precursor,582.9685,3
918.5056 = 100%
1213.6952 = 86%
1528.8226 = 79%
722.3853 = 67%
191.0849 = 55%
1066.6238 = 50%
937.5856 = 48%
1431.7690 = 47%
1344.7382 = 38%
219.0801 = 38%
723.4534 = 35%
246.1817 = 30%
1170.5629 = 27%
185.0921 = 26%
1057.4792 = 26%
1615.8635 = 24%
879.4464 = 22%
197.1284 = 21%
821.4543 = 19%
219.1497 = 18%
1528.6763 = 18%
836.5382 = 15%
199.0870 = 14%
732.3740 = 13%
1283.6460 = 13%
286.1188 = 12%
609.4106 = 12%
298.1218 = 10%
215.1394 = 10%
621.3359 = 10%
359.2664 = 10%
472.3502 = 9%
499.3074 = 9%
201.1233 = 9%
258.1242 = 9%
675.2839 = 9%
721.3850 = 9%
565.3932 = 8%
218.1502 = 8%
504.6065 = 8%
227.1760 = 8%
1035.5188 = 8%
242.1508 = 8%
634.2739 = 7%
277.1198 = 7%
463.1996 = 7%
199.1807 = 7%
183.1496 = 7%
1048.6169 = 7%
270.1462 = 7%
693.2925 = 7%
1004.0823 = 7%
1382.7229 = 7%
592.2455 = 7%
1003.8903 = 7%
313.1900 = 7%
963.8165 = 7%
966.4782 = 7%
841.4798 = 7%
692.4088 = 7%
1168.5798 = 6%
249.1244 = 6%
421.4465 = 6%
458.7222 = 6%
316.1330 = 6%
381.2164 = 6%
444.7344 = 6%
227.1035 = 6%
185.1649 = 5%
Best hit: MSPSMFETINHLIVK (very strong, 99%)
Monoisotopic mass: 1745.8844 Da; Mass error: -0.4 ppm; Cleavages seen: 13 of 14; Source protein: Post-transcriptional regulator MKT1 (MKT1, P40850); Position in protein: 502-516; Taxon: Saccharomyces cerevisiae; Measured neutral mass: 1745.884 Da; Residues whose order the peaks leave open: V14-K15
Peak identities:
* 246.1817 = y2
* 359.2664 = y3
* 472.3502 = y4
* 609.4106 = y5
* 723.4534 = y6
* 836.5382 = y7
* 937.5856 = y8
* 1066.6238 = y9
* 1213.6952 = y10
* 1344.7382 = y11
* 1431.7690 = y12
* 1528.8226 = y13
* 1615.8635 = y14
* 219.0801 = b2
* 316.1330 = b3
* 1048.6169 = y9-H2O
* 298.1218 = b3-H2O
* 191.0849 = a2
* 185.0921 = int. SP
* 197.1284 = int. TI-H2O
* 199.1807 = int. LI-CO
* 215.1394 = int. TI
* 227.1760 = int. LI
* 249.1244 = int. FE-CO
* 277.1198 = int. FE
* 463.1996 = int. PSMF
* 592.2455 = int. PSMFE
* 693.2925 = int. PSMFET

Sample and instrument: Sample source (organism): Saccharomyces cerevisiae. Strep-Tactin affinity pull-down eluates reduced (TCEP), alkylated (IAA), S-trap tryptic digestion, OASIS desalting; nano-LC C18 (50 cm) 90 min gradient, data-dependent HCD on Orbitrap Fusion Lumos. Recorded for this sample: material: affinity pull-down eluate. Digestion enzyme: trypsin. Spectra were acquired on Orbitrap Fusion Lumos. Fragments with a clear isotope pattern were recalculated as singly charged ions.